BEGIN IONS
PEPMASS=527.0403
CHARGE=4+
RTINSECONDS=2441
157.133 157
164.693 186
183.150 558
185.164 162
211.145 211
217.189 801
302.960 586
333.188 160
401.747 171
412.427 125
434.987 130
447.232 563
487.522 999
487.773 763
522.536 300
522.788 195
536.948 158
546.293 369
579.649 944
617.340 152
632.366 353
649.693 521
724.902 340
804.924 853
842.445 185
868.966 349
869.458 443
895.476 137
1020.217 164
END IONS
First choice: GTPIKC(cam)GQPIRLTHVNTGR, probability 0.99
PTMs: carbamidomethylation on C6; Backbone bonds with an ion: 9 of 18; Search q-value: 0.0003; Source protein: Stromal cell-derived factor 2 (SDF2, Q99470); Order not fixed by the main ion series: G1-T2, G7-Q8, P9-H14, T17-R19
Peak assignments: int PI-CO (183.150); int PI (211.145); y3 (333.188); y4 (447.232); y17^4 (487.522); y17^4 iso1 (487.773); precursor-H2O^4 (522.536); precursor-NH3^4 (522.788); y14^3 (536.948); y5 (546.293); y15^3 (579.649); y16^3 (617.340); y11^2 (632.366); y17^3 (649.693); y13^2 (724.902); y14^2 (804.924); y15^2 (868.966)

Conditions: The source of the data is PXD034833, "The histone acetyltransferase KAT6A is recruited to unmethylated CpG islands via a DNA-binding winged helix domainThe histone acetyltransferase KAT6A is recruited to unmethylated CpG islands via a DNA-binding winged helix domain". The analysed material came from Homo sapiens. Sample details: strain: HEK293; material: cells; extract: FLAG immunoprecipitation. Proteins were proteolysed with trypsin. Mass spectrometer Q Exactive HF, fragmentation HCD.